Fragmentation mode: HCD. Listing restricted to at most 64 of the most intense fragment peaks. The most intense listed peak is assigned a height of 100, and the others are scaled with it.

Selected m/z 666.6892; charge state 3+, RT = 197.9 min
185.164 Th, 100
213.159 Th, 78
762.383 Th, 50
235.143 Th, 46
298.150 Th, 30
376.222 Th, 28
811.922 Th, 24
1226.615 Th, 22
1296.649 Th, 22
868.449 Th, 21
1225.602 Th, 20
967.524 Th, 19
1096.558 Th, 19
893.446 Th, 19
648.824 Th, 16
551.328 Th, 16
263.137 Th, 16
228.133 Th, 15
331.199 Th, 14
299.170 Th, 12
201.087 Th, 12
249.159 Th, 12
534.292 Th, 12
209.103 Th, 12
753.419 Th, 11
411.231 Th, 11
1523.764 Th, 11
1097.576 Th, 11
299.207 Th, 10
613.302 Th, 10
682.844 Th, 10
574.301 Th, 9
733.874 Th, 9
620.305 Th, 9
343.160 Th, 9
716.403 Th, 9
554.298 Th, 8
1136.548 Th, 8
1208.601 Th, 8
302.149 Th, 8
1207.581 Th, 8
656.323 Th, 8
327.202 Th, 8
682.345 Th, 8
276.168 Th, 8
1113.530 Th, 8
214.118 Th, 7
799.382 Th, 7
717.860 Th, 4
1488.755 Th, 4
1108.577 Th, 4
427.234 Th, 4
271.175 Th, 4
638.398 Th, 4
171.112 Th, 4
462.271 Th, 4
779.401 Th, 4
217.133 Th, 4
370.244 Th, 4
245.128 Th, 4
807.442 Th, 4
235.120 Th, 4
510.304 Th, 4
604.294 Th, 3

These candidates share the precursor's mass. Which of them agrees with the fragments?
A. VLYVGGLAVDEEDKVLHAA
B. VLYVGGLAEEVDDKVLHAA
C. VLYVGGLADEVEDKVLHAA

B

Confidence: 0.99
Ions assigned:
mz,ion
298.150,y3
411.231,y4
510.304,y5
638.398,y6
753.419,y7
868.449,y8
967.524,y9
1096.558,y10
1225.602,y11
613.302,y11++
1296.649,y12
648.824,y12++
733.874,y14++
1523.764,y15
762.383,y15++
811.922,y16++
893.446,y17++
213.159,b2
376.222,b3
1488.755,b14
1207.581,y11-H2O
604.294,y11-H2O++
185.164,a2
171.112,int GL
201.087,int AE
209.103,int HA
214.118,int VGG
228.133,int GGL
235.143,int YV-CO
263.137,int YV
299.170,int GGLA
327.202,int VGGL
1226.615,y11 13C